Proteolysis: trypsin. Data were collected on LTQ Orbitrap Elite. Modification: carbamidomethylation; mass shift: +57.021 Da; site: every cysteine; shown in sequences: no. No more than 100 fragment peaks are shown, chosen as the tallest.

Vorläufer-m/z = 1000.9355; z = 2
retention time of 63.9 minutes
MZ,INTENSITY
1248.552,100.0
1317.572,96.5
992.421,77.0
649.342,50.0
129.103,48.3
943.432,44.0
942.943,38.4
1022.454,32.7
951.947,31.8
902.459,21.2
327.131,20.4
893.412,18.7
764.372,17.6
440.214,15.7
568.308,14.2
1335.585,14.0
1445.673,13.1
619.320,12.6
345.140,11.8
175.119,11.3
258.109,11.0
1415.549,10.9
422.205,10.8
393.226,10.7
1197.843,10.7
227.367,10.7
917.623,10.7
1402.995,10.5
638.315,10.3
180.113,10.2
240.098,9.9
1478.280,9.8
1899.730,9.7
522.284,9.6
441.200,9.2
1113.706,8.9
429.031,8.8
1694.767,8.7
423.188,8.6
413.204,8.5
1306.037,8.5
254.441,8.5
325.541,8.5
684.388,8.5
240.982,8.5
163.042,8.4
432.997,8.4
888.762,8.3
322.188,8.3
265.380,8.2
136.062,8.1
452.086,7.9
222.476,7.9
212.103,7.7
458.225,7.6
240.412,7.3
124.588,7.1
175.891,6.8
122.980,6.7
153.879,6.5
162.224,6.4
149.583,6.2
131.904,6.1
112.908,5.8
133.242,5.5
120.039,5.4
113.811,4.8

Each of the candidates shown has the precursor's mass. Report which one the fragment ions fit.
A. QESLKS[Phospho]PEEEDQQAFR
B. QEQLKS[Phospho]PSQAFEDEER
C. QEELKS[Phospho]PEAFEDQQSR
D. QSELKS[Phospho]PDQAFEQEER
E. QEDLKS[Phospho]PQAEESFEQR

The answer is A.

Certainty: 0.99
Marked peaks:
175.119	y1
322.188	y2
393.226	y3
649.342	y5
764.372	y6
893.412	y7
1022.454	y8
1248.552	y10
1415.549	y11
258.109	b2
345.140	b3
458.225	b4
1317.572	y11-H3PO4
1445.673	y12-H3PO4
240.098	b2-H2O
327.131	b3-H2O
440.214	b4-H2O
441.200	b4-NH3
568.308	b5-H2O
951.947	precursor-H3PO4++
992.421	precursor-NH3++